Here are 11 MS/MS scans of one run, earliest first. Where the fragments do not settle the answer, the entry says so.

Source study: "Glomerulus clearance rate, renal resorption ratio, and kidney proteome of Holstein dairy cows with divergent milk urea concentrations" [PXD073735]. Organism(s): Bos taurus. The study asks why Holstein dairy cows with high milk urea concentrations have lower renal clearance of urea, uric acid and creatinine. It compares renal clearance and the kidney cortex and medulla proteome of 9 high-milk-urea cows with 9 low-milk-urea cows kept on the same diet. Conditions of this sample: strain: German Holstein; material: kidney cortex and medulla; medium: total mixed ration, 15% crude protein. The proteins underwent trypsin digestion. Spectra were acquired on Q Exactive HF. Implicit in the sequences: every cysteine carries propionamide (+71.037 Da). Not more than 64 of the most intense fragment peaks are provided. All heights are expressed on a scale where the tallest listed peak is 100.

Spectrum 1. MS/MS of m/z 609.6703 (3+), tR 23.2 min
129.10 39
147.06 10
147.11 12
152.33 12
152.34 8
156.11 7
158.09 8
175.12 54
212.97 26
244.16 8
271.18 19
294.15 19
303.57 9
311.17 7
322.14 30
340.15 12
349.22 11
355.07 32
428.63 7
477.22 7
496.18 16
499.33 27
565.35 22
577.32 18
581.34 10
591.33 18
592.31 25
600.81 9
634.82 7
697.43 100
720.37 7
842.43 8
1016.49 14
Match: IKQQDQTCIPTPVKR picked at isotope +1, probability 85%
PTMs: only the fixed ones
Formula: C78H136N24O24S
Calculated mass: 1824.9880 Da
Matched intensity: 37%
Bonds covered: 5 of 14
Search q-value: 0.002
Neutral mass: 1825.989 Da (M+1 peak)
Interpreted peaks: 697.43 [y6], 175.12 [y1], 499.33 [y4], 1016.49 [b8], 349.22 [y6 2+], 158.09 [y1-NH3], 842.43 [b7], 720.37 [y12-NH3 2+]

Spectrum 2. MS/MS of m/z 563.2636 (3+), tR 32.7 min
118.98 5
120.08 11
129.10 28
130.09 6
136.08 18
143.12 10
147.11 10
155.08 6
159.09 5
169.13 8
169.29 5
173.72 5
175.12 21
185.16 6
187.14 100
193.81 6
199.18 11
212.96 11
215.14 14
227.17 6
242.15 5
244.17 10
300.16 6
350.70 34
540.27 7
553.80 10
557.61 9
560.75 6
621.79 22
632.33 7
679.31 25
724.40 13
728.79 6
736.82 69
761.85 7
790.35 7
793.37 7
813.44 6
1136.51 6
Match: TIDDYYTDASPNRR picked at isotope +1, probability 99%
PTMs: none
Formula: C71H107N21O27
Calculated mass: 1685.7645 Da
Matched intensity: 57%
Bonds covered: 7 of 13
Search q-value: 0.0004
Neutral mass: 1686.769 Da (M+1 peak)
Interpreted peaks: 187.14 [a2], 736.82 [y12 2+], 350.70 [y6 2+], 679.31 [y11 2+], 621.79 [y10 2+], 175.12 [y1], 136.08 [Y immonium], 215.14 [b2], 793.37 [y13 2+], 540.27 [y9 2+]

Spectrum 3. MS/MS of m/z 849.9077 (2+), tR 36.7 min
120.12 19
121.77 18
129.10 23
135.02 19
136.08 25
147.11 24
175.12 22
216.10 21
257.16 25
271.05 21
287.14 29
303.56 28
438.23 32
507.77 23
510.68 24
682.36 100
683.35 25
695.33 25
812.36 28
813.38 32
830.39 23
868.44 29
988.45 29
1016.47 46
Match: ANTYDKHWPFYQK picked at isotope +1, probability 90%
PTMs: none
Formula: C81H108N20O21
Calculated mass: 1696.7998 Da
Matched intensity: 50%
Bonds covered: 4 of 12
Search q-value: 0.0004
Neutral mass: 1697.801 Da (M+1 peak)
Interpreted peaks: 682.36 [y5], 1016.47 [b8], 287.14 [b3], 868.44 [y6], 257.16 [y2-H2O], 136.08 [Y immonium], 147.11 [y1], 129.10 [y1-H2O], 830.39 [b7], 216.10 [int(NT)]

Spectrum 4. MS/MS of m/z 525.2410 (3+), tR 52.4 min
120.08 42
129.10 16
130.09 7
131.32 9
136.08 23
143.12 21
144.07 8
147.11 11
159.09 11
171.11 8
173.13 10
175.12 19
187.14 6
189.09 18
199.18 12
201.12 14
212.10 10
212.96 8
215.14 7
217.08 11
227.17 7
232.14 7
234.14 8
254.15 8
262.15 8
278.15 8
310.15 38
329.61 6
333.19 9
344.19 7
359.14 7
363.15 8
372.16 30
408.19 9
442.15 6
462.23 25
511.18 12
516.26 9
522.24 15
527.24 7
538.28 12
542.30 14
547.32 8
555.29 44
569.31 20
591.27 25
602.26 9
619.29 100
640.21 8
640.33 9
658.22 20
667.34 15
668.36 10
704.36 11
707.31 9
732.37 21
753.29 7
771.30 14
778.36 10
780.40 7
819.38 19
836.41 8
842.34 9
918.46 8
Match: DTFM[+31.9898]MIALPNM[+15.9949]NK, probability 45% or DTFMM[+31.9898]IALPNM[+15.9949]NK, probability 45%
Neutral mass: 1572.701 Da
Interpreted peaks (top candidate): 619.29 [y5], 555.29 [y5-CH4SO], 120.08 [F immonium], 310.15 [y5 2+], 732.37 [y6], 658.22 [b5], 189.09 [a2], 129.10 [y1-H2O], 522.24 [y4], 771.30 [b6], 217.08 [b2], 147.11 [y1], 408.19 [y3], 602.26 [y5-NH3], 842.34 [b7], 278.15 [y5-CH4SO 2+], 640.21 [b5-H2O], 359.14 [int(PNM[+15.9949])], 130.09 [y1-NH3], 344.19 [y3-CH4SO], 753.29 [b6-H2O], 442.15 [int(FM[+31.9898]M)]

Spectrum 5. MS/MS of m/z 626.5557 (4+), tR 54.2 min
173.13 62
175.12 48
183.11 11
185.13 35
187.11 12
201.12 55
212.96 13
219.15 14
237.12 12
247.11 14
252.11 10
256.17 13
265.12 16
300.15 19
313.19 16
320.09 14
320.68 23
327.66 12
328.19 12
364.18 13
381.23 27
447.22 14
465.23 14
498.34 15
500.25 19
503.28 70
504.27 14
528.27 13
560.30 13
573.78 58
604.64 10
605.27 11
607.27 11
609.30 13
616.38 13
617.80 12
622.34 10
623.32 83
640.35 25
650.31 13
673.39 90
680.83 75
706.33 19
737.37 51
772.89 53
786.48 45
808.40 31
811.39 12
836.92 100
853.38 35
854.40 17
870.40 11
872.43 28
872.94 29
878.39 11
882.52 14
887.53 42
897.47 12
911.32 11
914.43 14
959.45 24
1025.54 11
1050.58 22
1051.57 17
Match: ALQSGQCAGAALDVFTEEPPRDR picked at isotope +1, probability 98%
PTMs: only the fixed ones
Formula: C105H168N32O37S
Calculated mass: 2501.1969 Da
Matched intensity: 44%
Bonds covered: 15 of 22
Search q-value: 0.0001
Neutral mass: 2502.194 Da (M+1 peak)
Interpreted peaks: 836.92 [y15 2+], 623.32 [y10 2+], 680.83 [y11 2+], 573.78 [y9 2+], 772.89 [y13 2+], 737.37 [y12 2+], 175.12 [y1], 185.13 [b2], 808.40 [y14 2+], 872.43 [y16 2+], 640.35 [y5], 959.45 [y17 2+], 320.68 [y5 2+], 500.25 [y8 2+], 300.15 [y7 3+], 313.19 [b3], 256.17 [int(AAL)], 328.19 [int(LDV)], 622.34 [y5-H2O]

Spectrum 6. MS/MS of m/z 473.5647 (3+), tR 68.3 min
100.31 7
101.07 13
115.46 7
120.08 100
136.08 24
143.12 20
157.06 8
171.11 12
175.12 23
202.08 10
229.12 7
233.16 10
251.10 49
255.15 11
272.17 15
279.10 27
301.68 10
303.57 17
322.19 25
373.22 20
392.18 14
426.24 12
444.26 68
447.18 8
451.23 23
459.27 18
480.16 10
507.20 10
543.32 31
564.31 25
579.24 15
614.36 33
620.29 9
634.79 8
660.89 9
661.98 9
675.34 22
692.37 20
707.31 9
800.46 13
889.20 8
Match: SNYDVFQLEFR picked at isotope +1, probability 99%
PTMs: none
Formula: C65H92N16O20
Calculated mass: 1416.6674 Da
Matched intensity: 39%
Bonds covered: 8 of 10
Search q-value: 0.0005
Neutral mass: 1417.672 Da (M+1 peak)
Interpreted peaks: 120.08 [F immonium], 322.19 [y2], 564.31 [y4], 136.08 [Y immonium], 451.23 [y3], 175.12 [y1], 675.34 [y5-NH3], 692.37 [y5], 579.24 [b5], 101.07 [Q immonium], 480.16 [b4], 202.08 [b2]

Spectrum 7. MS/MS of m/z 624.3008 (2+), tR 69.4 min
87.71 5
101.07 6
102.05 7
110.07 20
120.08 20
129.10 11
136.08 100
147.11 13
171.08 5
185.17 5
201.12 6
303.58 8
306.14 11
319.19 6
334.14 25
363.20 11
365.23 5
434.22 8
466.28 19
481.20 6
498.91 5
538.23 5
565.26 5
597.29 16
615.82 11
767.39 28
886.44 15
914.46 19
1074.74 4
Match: [+27.9949]-AAYFGIYDTAK, probability 90%
PTMs: formylation on the N-terminus
Formula: C59H82N12O18
Calculated mass: 1246.5870 Da
Precursor error: +0.0 ppm
Matched intensity: 69%
Bonds covered: 8 of 10
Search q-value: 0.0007
Neutral mass: 1246.587 Da
Interpreted peaks: 136.08 [Y immonium], 767.39 [y7], 334.14 [b3], 120.08 [F immonium], 914.46 [y8], 597.29 [y5], 147.11 [y1], 129.10 [y1-H2O], 306.14 [a3], 434.22 [y4], 481.20 [b4], 319.19 [y3], 201.12 [y2-NH3], 538.23 [b5], 171.08 [b2]

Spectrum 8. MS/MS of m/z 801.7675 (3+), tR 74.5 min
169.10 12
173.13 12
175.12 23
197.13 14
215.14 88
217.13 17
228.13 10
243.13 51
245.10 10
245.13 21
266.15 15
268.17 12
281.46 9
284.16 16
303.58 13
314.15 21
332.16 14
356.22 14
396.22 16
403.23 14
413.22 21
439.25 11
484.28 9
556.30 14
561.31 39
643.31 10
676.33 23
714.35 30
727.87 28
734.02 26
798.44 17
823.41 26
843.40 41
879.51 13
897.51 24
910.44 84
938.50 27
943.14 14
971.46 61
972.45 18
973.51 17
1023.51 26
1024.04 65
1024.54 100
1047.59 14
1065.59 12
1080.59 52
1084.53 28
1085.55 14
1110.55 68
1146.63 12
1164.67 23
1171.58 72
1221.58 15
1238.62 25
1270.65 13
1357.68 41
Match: EIITANRVPAVQSLSFDWISR picked at isotope +1, probability 99%
PTMs: none
Formula: C108H172N30O32
Calculated mass: 2401.2754 Da
Matched intensity: 53%
Bonds covered: 14 of 20
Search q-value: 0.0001
Neutral mass: 2402.281 Da (M+1 peak)
Interpreted peaks: 215.14 [a2], 910.44 [y7], 1110.55 [y9], 1024.04 [y18 2+], 1080.59 [y19 2+], 243.13 [b2], 561.31 [y4], 823.41 [y6], 1023.51 [y8], 1238.62 [y10], 897.51 [b8], 1164.67 [b11], 175.12 [y1], 676.33 [y5], 245.13 [y2-NH3], 798.44 [b7], 973.51 [y17 2+], 396.22 [int(PAVQ)], 1221.58 [y10-NH3], 356.22 [b3], 197.13 [int(VP)], 1047.59 [b10-H2O], 879.51 [b8-H2O], 169.10 [int(PA)], 1065.59 [b10], 268.17 [int(VPA)], 439.25 [b4-H2O], 228.13 [int(VQ)]

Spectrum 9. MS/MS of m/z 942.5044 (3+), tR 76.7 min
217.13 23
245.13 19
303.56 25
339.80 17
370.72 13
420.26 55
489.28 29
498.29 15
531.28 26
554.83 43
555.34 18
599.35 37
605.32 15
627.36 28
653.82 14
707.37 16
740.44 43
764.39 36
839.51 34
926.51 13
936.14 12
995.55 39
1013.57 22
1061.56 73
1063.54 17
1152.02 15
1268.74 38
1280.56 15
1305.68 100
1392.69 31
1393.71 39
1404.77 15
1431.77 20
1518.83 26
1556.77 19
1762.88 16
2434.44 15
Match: RGGGSIVIVSSIAAYSPFPSLGPYNVSK picked at isotope +2, probability 90%
PTMs: none
Formula: C129H203N33O38
Calculated mass: 2822.4967 Da
Matched intensity: 66%
Bonds covered: 10 of 27
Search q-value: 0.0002
Neutral mass: 2824.491 Da (M+2 peak)
Interpreted peaks: 1305.68 [y12], 1061.56 [y10], 420.26 [b9 2+], 740.44 [b8], 554.83 [b12-H2O 2+], 995.55 [b11-H2O], 1268.74 [b14], 599.35 [b13 2+], 764.39 [y7], 839.51 [b9], 627.36 [b7], 1518.83 [b16], 531.28 [y10 2+], 217.13 [int(PF-CO)], 1013.57 [b11], 245.13 [int(PF)], 707.37 [y6], 498.29 [b11-H2O 2+], 370.72 [b8 2+]

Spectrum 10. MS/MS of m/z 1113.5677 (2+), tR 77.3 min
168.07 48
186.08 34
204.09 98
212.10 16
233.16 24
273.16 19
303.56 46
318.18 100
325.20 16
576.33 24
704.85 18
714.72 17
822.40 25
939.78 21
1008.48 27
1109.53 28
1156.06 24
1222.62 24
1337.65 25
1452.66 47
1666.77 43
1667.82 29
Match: AVFIQTLDDLTWMDAETKK picked at isotope +1, probability 99%
PTMs: none
Formula: C100H157N23O32S
Calculated mass: 2224.1086 Da
Matched intensity: 46%
Bonds covered: 9 of 18
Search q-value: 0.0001
Neutral mass: 2225.121 Da (M+1 peak)
Interpreted peaks: 318.18 [b3], 1452.66 [y12], 1666.77 [y14], 1109.53 [y9], 1008.48 [y8], 1337.65 [y11], 822.40 [y7], 576.33 [y5], 1222.62 [y10]

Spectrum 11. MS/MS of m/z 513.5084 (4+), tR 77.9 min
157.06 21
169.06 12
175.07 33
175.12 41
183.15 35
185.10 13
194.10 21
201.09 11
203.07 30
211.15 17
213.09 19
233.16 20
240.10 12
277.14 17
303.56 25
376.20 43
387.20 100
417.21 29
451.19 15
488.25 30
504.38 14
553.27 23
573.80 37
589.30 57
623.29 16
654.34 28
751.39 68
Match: SDPIQELHDLAEITTPDR picked at isotope +1, probability 90%
PTMs: none
Formula: C87H140N24O33
Calculated mass: 2049.0015 Da
Matched intensity: 52%
Bonds covered: 5 of 17
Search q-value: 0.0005
Neutral mass: 2050.004 Da (M+1 peak)
Interpreted peaks: 387.20 [y3], 589.30 [y5], 175.12 [y1], 183.15 [int(PI-CO)], 175.07 [a2], 203.07 [b2], 488.25 [y4], 194.10 [y3 2+], 213.09 [int(DP)], 211.15 [int(PI)], 185.10 [y3-H2O 2+], 201.09 [int(AE)]